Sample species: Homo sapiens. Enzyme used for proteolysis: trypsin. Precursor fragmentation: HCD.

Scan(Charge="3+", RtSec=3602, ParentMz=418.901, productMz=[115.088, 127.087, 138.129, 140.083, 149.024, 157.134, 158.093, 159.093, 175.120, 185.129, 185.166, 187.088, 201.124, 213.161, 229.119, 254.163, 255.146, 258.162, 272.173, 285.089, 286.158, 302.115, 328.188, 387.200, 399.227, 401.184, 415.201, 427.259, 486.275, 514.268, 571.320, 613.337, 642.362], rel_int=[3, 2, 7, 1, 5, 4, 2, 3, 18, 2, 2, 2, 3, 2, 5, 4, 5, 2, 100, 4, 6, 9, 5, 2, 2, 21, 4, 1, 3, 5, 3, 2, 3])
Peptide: VWDLVAALDPR
Estimated confidence: secure
Other contenders: -
PTMs: none | Elemental formula: C58H91N15O16 | Matched intensity: 89% | Protein match: F-box/WD repeat-containing protein 1A (BTRC, Q9Y297) | Protein positions: 530-540 | Protein's organism: Homo sapiens | Neutral mass: 1253.681 Da | Residues whose order the peaks leave open: V1-W2, A7-L8
Matched peaks:
int. AL-28 157.13
y1-17 158.09
W immonium 159.09
y1 175.12
int. AL 185.13
int. LV-28 185.17
int. DL-28 201.12
int. LV 213.16
int. DL 229.12
y2-18 254.16
y2-17 255.15
a2 258.16
y2 272.17
b2 286.16
int. WD 302.12
int. DLV 328.19
y3 387.20
int. DLVA 399.23
b3 401.18
int. WDL 415.20
a4 486.28
b4 514.27
y5 571.32
b5 613.34
y6 642.36